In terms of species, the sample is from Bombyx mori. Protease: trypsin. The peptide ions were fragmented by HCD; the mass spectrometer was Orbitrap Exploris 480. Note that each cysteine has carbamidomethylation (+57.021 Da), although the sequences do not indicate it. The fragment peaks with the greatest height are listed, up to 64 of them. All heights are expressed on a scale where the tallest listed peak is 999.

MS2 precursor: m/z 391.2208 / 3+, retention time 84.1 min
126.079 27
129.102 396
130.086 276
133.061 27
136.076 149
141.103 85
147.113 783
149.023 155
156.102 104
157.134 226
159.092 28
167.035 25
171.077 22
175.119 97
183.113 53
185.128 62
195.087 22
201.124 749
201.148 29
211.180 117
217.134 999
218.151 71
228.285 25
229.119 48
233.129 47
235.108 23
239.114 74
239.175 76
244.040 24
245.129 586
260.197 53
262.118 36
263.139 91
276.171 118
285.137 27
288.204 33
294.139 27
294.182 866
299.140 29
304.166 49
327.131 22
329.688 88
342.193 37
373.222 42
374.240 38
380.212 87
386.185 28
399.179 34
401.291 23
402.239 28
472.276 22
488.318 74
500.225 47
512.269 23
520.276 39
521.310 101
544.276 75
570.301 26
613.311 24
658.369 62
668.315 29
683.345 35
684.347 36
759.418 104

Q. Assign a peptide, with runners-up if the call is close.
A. DIALTHFNLK (almost certain)

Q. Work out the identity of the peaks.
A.
ion	m/z
y1-H2O	129.102
y1-NH3	130.086
y1	147.113
a2	201.124
b2	229.119
y2	260.197
y5++	329.688
y3	374.240
y6++	380.212
THF internal	386.185
HFN internal	399.179
y8++	472.276
THFN internal	500.225
y4	521.310
y5	658.369
y6	759.418

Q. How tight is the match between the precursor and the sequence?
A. With a calculated m/z of 391.2205, the error comes to +0.7 ppm.

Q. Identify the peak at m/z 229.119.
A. Identity of m/z 229.119: b2 - the first 2 residues (DI), charge 1+.

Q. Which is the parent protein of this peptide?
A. Vitellogenin (VG, Q27309), residues 1129 to 1138 (not unique: other genes encoding it, 1).

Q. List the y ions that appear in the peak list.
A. y1, y2, y3, y4, y5, y6 and y8.